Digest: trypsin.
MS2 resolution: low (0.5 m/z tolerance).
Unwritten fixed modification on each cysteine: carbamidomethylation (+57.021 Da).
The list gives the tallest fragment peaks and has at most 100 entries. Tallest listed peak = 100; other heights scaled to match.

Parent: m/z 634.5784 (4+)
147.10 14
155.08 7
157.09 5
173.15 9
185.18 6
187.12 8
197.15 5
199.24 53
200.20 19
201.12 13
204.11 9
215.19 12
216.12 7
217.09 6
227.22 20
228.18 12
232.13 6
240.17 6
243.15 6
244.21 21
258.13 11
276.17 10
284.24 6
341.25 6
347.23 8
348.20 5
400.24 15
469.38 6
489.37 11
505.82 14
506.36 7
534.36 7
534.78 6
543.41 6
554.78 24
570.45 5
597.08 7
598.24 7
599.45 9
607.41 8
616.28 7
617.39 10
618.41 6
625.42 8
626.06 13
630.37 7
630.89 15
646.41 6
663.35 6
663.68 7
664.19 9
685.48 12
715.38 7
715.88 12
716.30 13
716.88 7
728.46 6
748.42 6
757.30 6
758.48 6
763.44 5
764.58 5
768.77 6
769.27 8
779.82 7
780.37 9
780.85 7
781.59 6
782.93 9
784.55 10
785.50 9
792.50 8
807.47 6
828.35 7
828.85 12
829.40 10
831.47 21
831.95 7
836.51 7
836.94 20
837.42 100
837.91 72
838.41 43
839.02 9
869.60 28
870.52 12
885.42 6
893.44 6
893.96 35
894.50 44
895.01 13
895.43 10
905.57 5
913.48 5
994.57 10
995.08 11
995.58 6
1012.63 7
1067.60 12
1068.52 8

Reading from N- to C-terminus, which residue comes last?
Residue: arginine (R).

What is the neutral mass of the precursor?
2534.284 Da = 4 × (m/z − 1.00728).

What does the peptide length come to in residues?
Number of residues: 23.

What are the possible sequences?
CATSKPAFFAEKLHQAMKGVGTR
Conf.: 99%
Other possibilities: none close

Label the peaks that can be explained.
- a2+, 204.11
- b2+, 232.13
- y2-H2O+, 258.13
- y2+, 276.17
- y11+++, 400.24
- y5+, 489.37
- b9++, 505.82
- y11++ or y6-H2O+, 599.45
- y6+, 617.39
- b7+, 716.30
- y7+, 748.42
- y15++, 837.42
- b16++, 894.50
- y18++, 994.57
- y10-NH3+, 1067.60
- y10-NH3+ isotope, 1068.52

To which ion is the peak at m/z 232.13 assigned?
m/z 232.13: b2+, the first 2 residues (CA), charge 1+.

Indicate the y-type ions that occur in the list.
y2, y5, y6, y7, y11, y15 and y18.

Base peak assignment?
The signal at m/z 837.42 corresponds to y15++, namely the last 15 residues (FAEKLHQAMKGVGTR), charge 2+.

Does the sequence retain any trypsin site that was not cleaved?
Yes; the enzyme missed 2, after K12 and K18.